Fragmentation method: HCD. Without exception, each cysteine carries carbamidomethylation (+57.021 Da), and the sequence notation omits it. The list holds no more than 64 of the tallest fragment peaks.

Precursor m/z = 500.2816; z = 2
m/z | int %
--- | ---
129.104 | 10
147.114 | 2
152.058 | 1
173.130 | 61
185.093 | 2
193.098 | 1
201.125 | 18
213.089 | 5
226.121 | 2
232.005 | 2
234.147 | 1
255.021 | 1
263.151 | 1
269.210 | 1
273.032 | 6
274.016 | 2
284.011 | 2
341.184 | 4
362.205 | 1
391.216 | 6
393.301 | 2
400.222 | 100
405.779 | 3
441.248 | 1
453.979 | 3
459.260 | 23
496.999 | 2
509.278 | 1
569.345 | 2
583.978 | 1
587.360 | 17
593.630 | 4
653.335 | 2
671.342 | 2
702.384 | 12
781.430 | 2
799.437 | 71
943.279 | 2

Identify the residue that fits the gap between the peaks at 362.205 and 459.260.
The residue mass of proline (P) is 97.053, which matches the gap of 97.055.

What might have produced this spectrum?
TVPDKPAGSK
Confidence: confident
Other candidates: none close

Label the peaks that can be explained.
400.22 y8++ | 799.44 y8 | 173.13 a2 | 459.26 y5 | 201.13 b2 | 587.36 y6 | 702.38 y7 | 129.10 y1-H2O | 391.22 y8-H2O++ | 213.09 internal-PD | 341.18 internal-PDK | 147.11 y1 | 226.12 internal-PAG | 781.43 y8-H2O | 569.35 y6-H2O | 185.09 internal-PD-CO | 441.25 y5-H2O | 509.28 internal-PDKPA | 234.15 y2 | 362.21 y4

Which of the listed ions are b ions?
b2.

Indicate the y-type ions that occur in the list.
y1, y2, y4, y5, y6, y7 and y8.

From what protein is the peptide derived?
Interactor protein for cytohesin exchange factors 1 (IPCEF1, Q8WWN9), residues 289 to 298 (shared; other genes: 1).